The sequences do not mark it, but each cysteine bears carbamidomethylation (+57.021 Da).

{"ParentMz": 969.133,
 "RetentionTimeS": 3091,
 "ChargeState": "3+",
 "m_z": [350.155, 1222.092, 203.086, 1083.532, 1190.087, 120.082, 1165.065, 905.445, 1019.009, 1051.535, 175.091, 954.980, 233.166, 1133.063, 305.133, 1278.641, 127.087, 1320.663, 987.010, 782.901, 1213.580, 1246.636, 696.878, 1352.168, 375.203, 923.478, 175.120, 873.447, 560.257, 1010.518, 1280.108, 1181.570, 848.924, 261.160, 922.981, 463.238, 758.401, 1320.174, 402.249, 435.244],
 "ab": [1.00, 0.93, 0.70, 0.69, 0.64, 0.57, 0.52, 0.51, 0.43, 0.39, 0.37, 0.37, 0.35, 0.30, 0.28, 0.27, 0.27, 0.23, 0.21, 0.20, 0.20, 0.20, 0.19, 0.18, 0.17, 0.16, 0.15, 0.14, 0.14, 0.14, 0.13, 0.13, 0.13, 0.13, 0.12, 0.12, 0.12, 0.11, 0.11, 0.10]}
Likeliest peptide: AMFINYEQVNMGDRFGQIM[Oxidation]IENLR
Certainty: 99%
Modified residues: oxidation on M19; Chemical formula: C126H197N35O38S3; Theoretical neutral mass: 2904.3721 Da; Matched intensity: 83%; Protein match: Leucine carboxyl methyltransferase 1 (LCMT1, Q9UIC8); Protein positions: 223-246; Organism: Homo sapiens; Observed mass: 2904.377 Da; Order taken from the database: A1-M2, N10-M11, G12-D13, R14-E21, N22-L23
Matched peaks:
120.08: immonium F
175.09: a2
175.12: y1
203.09: b2
233.17: int(FI-CO)
261.16: int(FI)
350.16: b3
375.20: int(FIN)
402.25: y3
435.24: a4
463.24: b4
560.26: b5-NH3
696.88: y11++
782.90: y13++
873.45: y15-CH4SO++
905.45: y15++
922.98: y16-CH4SO++
923.48: y16-CH4SO++ 13C
954.98: y16++
987.01: y17-CH4SO++
1019.01: y17++
1051.54: y18-CH4SO++
1083.53: y18++
1133.06: y19-CH4SO++
1165.07: y19++
1190.09: y20-CH4SO++
1213.58: y20-NH3++
1222.09: y20++
1352.17: y22++

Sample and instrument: The sample originates from Homo sapiens. Digestion: trypsin. Peptide fragmentation: HCD.